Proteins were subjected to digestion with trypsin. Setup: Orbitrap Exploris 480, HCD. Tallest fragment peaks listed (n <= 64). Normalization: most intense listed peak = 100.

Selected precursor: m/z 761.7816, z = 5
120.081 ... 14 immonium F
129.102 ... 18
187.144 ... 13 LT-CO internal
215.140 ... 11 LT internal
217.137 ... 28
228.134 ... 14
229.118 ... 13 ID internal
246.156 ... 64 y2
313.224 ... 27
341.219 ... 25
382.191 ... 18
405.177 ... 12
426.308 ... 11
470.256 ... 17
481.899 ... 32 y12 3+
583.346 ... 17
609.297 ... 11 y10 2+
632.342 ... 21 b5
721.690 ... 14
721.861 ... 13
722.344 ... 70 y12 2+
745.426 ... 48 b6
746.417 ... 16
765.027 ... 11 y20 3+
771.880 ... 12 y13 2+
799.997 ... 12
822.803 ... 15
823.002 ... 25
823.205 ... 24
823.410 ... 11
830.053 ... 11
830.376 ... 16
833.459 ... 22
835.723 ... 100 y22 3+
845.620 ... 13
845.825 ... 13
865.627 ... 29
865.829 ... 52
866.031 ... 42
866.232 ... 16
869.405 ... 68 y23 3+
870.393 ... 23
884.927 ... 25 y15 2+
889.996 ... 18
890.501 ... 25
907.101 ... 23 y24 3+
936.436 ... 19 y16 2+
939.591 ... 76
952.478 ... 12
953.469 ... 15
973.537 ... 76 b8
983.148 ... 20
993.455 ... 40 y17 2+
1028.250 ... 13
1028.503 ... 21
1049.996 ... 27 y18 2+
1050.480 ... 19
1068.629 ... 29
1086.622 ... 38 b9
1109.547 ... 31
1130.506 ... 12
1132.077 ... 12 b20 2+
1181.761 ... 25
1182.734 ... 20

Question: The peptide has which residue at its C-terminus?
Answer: R = arginine.

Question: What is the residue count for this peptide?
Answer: 33 residues in total.

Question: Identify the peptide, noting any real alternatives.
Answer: KFNLEIIDILTPDGHINCPEVPELHGMDRFDAR
How sure: 99%
Probable co-eluting peptide: LGGILEPVLEIQLK [z=2] - b3 228.134, b4 341.219, b6 583.346, y8 939.591, y9 1068.629